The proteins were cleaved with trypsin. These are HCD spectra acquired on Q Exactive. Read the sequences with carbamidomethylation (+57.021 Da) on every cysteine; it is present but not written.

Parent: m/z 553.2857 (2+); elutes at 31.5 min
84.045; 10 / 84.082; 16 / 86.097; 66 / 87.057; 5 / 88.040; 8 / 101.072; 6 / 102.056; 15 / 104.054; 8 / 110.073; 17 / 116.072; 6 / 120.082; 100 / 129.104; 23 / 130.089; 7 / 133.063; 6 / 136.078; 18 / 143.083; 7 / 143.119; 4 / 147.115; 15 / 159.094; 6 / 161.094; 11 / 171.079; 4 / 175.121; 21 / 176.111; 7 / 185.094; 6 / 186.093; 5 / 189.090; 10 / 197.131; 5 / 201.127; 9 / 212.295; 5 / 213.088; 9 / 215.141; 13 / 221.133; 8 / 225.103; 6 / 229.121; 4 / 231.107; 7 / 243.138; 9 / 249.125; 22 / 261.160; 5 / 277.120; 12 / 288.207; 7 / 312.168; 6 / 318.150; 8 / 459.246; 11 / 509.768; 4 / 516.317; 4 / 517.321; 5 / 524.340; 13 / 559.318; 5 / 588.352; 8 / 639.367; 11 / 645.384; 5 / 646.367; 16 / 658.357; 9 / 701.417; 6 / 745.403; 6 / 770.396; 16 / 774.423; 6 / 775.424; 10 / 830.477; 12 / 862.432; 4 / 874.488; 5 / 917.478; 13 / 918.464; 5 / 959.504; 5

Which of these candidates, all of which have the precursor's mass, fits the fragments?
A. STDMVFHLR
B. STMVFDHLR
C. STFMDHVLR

Choice C, STFMDHVLR. b and y ions with a match: 5 for A, 5 for B and 7 for C.

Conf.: very high, 99%
Identified fragments:
mz,ion
120.082,immonium F
86.097,immonium L/I
249.125,int(TF)
175.121,y_1
110.073,immonium H
917.478,y_7
524.340,y_4
459.246,y_7 2+
639.367,y_5
161.094,a_2
189.090,b_2
221.133,int(TF-CO)
104.054,immonium M
318.150,b_3-H2O
88.040,immonium D
288.207,y_2
171.079,b_2-H2O
509.768,y_8 2+